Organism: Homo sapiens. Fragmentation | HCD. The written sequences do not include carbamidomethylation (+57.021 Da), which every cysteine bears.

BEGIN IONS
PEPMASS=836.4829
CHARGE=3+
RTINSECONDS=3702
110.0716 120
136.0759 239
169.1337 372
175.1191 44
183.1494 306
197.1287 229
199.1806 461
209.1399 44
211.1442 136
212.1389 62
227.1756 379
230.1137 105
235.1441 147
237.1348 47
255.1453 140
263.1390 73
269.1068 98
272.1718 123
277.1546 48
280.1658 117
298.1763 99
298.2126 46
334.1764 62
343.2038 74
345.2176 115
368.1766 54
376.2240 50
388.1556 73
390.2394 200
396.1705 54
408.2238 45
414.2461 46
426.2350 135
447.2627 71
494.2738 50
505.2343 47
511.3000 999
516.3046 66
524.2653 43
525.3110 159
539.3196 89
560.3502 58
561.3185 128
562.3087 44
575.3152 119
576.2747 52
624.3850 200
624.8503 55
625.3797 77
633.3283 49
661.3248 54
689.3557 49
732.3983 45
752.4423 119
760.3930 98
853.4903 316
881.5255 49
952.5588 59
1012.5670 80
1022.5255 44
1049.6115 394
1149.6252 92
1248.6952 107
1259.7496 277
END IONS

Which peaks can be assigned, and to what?
- 175.1191: y1
- 272.1718: y2
- 414.2461: y4
- 511.3000: y5
- 624.3850: y6
- 752.4423: y7
- 853.4903: y8
- 952.5588: y9
- 1049.6115: y10
- 525.3110: y10(2+)
- 1259.7496: y12
- 227.1756: b2
- 390.2394: b3
- 560.3502: b5
- 881.5255: b8
- 1012.5670: b9
- 1149.6252: b10
- 575.3152: b10(2+)
- 1248.6952: b11
- 624.8503: b11(2+)
- 255.1453: y2-17
- 494.2738: y5-17
- 516.3046: y10-18(2+)
- 199.1806: a2
- 169.1337: internal-VP-28
- 183.1494: internal-PL-28
- 197.1287: internal-VP
- 209.1399: internal-HV-28
- 211.1442: internal-PL
- 230.1137: internal-TQ
- 235.1441: internal-YV-28
- 237.1348: internal-HV
- 263.1390: internal-YV
- 269.1068: internal-HM
- 277.1546: internal-LY
- 280.1658: internal-PVT-18
- 298.1763: internal-PVT
- 334.1764: internal-YVA
- 368.1766: internal-MHV
- 376.2240: internal-LYV
- 426.2350: internal-PVTQ
- 447.2627: internal-LYVA
- 505.2343: internal-HMHV
- 539.3196: internal-PVTQL
- 110.0716: imm. H
- 136.0759: imm. Y

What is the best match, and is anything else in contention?
LLYVALAHMHVPLPVTQLPAAPR
Confidence: 0.99
Competing matches: -

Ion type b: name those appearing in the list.
b2, b3, b5, b8, b9, b10 and b11.

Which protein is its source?
Arylsulfatase G (ARSG, Q96EG1), residues 242 to 264.